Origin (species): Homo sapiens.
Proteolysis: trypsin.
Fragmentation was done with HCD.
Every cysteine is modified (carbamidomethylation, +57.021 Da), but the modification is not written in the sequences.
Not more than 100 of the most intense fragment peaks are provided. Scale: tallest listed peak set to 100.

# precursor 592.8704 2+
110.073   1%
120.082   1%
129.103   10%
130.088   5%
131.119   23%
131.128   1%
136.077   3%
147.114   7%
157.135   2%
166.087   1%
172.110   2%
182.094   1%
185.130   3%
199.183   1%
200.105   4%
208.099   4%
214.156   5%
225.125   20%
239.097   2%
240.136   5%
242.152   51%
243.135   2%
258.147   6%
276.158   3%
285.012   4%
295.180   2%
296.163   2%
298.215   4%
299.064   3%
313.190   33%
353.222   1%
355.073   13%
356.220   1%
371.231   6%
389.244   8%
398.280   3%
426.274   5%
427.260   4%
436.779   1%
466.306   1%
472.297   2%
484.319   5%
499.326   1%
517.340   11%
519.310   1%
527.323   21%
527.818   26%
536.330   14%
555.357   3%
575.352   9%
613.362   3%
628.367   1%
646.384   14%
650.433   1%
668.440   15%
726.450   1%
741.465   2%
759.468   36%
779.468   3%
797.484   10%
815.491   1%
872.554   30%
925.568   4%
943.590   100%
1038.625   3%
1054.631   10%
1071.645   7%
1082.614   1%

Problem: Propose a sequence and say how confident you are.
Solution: IQAILEKLEK, secure, 99%

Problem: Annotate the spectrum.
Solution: y1 147.114; y2 276.158; y3 389.244; y4 517.340; y5 646.384; y6 759.468; y7 872.554; y7^2 436.779; y8 943.590; y8^2 472.297; y9 1071.645; y9^2 536.330; b2 242.152; b3 313.190; b4 426.274; b9 1038.625; y1-H2O 129.103; y1-NH3 130.088; y2-H2O 258.147; y3-H2O 371.231; y4-H2O 499.326; y5-H2O 628.367; y6-H2O 741.465; y9-NH3 1054.631; y9-H2O^2 527.323; y9-NH3^2 527.818; b2-NH3 225.125; b3-H2O 295.180; b3-NH3 296.163; b7-NH3 779.468; a2 214.156; a4 398.280; internal AI-CO 157.135; internal QA-CO 172.110; internal AI 185.130; internal QA 200.105; internal LE 243.135; internal AIL 298.215; internal ILE 356.220; internal AILE 427.260; internal ILEK 484.319

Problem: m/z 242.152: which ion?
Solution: Ion b2 is the peak at m/z 242.152: the first 2 residues (IQ), charge 1+.

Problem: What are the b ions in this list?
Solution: b2, b3, b4 and b9.